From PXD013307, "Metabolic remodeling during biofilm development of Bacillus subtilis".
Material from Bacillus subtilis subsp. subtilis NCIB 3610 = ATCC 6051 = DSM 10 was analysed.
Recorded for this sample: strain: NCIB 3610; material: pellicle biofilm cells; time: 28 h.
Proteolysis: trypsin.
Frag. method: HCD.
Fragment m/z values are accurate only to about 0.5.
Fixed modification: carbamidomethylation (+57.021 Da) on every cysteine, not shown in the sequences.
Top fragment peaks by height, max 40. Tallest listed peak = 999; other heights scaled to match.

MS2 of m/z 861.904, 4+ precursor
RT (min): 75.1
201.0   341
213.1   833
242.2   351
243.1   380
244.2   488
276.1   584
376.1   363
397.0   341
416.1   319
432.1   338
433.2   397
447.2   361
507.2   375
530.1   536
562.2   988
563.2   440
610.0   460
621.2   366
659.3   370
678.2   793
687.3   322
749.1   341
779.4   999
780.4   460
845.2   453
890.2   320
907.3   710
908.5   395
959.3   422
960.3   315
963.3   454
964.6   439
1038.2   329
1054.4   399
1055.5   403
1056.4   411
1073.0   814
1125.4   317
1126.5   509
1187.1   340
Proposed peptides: {"FQFSQSSFLPDYADPISFLEAFQTGNSMNR": 0.90}
Monoisotopic mass: 3443.5769 Da | Explained intensity: 25% | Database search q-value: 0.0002 | Protein match: Dipeptide-binding protein DppE (dppE, P26906) | Residues: 438-467 | Precursor neutral mass: 3443.587 Da
Peak assignments:
y4	507.2
y5	621.2
y6	678.2
y8	907.3
y9	1054.4
y10	1125.4
y21(2+)	1187.1
b2	276.1
b8	959.3
b8 iso1	960.3